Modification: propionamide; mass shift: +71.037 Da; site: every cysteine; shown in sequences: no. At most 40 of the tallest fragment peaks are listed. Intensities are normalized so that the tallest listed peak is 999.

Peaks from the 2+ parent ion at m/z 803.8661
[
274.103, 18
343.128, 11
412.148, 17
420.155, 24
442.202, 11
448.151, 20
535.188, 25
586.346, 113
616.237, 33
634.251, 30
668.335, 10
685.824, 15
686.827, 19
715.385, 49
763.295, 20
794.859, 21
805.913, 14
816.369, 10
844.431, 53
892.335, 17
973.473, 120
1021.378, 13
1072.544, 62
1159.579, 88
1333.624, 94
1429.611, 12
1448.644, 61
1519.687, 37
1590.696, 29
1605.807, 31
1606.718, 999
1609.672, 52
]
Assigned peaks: 1606.718: parent, 973.473: y7, 586.346: y4, 1333.624: y10, 1159.579: y9, 1072.544: y8, 1448.644: y11, 844.431: y6, 715.385: y5, 1519.687: y12, 616.237: b6-18, 634.251: b6, 535.188: b5, 420.155: a4, 794.859: parent-18(2+), 448.151: b4, 763.295: b7, 274.103: b3, 892.335: b8, 1021.378: b9
What it could be:
#1 SADCSVEEEPWKR [99%]
Modified residues: only the fixed ones
Monoisotopic mass: 1605.7093 Da
Error: +5.2 ppm
Share of listed intensity explained: 89%
Bond coverage: 9 of 12
Precursor neutral mass: 1605.718 Da
Order taken from the database: P10-R13

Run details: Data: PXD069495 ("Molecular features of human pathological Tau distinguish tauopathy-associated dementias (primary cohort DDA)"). Sample: Homo sapiens. The sample: material: cerebral cortex; clinical group: Alzheimer disease; extract: sarkosyl-insoluble fraction. The protein sample was treated with trypsin for digestion. The spectra were recorded on timsTOF Pro.